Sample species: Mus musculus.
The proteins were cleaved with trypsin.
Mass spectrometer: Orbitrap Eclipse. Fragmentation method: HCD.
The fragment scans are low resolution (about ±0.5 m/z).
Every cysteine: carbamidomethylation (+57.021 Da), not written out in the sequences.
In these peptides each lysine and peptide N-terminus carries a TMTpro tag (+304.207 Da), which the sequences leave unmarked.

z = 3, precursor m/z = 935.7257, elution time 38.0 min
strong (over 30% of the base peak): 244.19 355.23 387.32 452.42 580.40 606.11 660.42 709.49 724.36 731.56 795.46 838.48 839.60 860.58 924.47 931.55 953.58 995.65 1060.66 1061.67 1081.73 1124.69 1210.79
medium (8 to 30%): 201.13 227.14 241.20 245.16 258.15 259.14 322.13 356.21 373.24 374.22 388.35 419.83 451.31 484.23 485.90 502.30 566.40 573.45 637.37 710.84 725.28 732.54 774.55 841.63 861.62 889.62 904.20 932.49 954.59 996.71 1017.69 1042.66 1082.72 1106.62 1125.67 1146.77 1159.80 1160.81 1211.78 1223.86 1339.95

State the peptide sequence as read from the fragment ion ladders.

Neutral mass 2804.155 Da (precursor m/z 935.7257, 3+).

Series: y; read from: C-terminus; start: water plus a proton (19.018):
y? 451.31: +432.29 = maybe K(+304.21)
y? 566.40: +115.09 = D
y? 637.37: +70.97 = A
y? 724.36: +86.99 = S
y? 795.46: +71.10 = A
y? 924.47: +129.01 = E
y? 995.65: +71.18 = A
y? 1124.69: +129.04 = E
What is left from the last y ion to MH+: 1680.47 = a gap of unknown composition

Beginning at a proton (1.007), read the b ions from the N-terminus:
b1 452.42: +451.41 = maybe F, or M(+15.99), after taking off the terminal +304.21
b2 580.40: +127.98 = Q
b3 709.49: +129.09 = E
b4 838.48: +128.99 = E
b5 953.58: +115.10 = D
b6 1081.73: +128.15 = Q
b7 1210.79: +129.06 = E

Given the precursor mass, the b ion at 1210.79 and the y ion at 1124.69 break bonds that are 470.69 apart: a gap of unknown composition

Sequence with mass gaps: [451.41]QEEDQE[470.69]EAEASAD[432.29].

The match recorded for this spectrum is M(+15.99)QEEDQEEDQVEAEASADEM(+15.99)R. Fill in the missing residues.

- (+304.21)-M(+15.99): calculated 451.243, observed 451.41
- EDQV: calculated 471.197, observed 470.69
- EM(+15.99)R: calculated 432.179, observed 432.29
The peptide's calculated mass is 2804.156 Da.

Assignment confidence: almost certain, 99%
Peak annotations:
451.31  y3
566.40  y4
637.37  y5
724.36  y6
795.46  y7
924.47  y8
995.65  y9
1124.69  y10
452.42  b1
580.40  b2
709.49  b3
838.48  b4
419.83  b4²⁺
953.58  b5
1081.73  b6
1210.79  b7
841.63  b11²⁺
1106.62  y10-H2O
725.28  y6 isotope
839.60  b4 isotope
954.59  b5 isotope
996.71  y9 isotope
1082.72  b6 isotope
1125.67  y10 isotope
1211.78  b7 isotope